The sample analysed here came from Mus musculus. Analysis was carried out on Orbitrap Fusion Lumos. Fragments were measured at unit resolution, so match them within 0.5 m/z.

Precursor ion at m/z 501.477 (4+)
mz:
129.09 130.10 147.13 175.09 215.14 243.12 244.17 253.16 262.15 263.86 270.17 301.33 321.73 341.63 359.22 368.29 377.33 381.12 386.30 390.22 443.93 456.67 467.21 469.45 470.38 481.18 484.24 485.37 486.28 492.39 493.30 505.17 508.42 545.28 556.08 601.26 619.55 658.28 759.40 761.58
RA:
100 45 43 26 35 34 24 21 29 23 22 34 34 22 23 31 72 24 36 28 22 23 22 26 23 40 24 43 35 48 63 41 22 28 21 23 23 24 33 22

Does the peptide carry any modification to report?
Yes, report oxidation on M1.

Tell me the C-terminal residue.
Lysine, symbol K.

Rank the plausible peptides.
M(ox)ADFHKEELDEHDKDK
Certainty: 99%
Other possibilities: none found

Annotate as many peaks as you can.
129.09	y1-H2O+
147.13	y1+
253.16	y4++
262.15	y2+
321.73	y5++
386.30	y6++
390.22	y3+
443.93	y7++
481.18	b4+
505.17	y4+
508.42	y12+++
619.55	y15+++ or b15+++

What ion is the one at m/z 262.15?
m/z 262.15 = y2+; the last 2 residues (DK), charge 1+.

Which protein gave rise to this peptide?
Thyroid hormone receptor-associated protein 3 (Thrap3, Q569Z6), residues 419 to 434.